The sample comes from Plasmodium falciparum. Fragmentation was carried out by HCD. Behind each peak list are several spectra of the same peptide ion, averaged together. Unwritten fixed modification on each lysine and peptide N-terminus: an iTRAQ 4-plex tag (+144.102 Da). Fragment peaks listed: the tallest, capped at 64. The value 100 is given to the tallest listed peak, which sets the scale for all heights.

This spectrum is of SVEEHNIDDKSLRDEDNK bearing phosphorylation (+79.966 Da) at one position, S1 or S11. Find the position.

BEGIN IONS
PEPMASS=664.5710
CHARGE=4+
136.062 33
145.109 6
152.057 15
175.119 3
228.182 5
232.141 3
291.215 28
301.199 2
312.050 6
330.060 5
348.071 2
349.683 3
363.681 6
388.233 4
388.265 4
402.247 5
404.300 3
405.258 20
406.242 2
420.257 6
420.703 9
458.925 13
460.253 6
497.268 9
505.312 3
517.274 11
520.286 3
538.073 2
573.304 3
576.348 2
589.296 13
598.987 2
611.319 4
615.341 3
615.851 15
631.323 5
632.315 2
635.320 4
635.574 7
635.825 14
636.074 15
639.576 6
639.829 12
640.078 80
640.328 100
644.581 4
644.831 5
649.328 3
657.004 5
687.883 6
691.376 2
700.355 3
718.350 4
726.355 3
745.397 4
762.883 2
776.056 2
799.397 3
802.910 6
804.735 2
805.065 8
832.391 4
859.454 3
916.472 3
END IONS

Ion evidence (b6(2+) at 420.703, b3 at 460.253 and b4 at 589.296) fits S11, not S1. The site is S11, that is, SVEEHNIDDKS[+79.9663]LRDEDNK.

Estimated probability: 99%
Identified fragments: 640.328: precursor-H3PO4(4+) iso1, 640.078: precursor-H3PO4(4+), 291.215: y1, 405.258: y2, 589.296: b4, 517.274: y7(2+), 420.703: b6(2+), 460.253: b3, 363.681: b5(2+), 145.109: cleaved tag, 687.883: y9-H3PO4(2+), 802.910: y11-H3PO4(2+), 631.323: y4-H2O, 388.233: y2-NH3, 745.397: y10-H3PO4(2+), 520.286: y3, 649.328: y4, 726.355: b5, 859.454: y12-H3PO4(2+), 916.472: y13-H3PO4(2+), 232.141: b1, 762.883: b11-H3PO4(2+), 632.315: y4-H2O iso1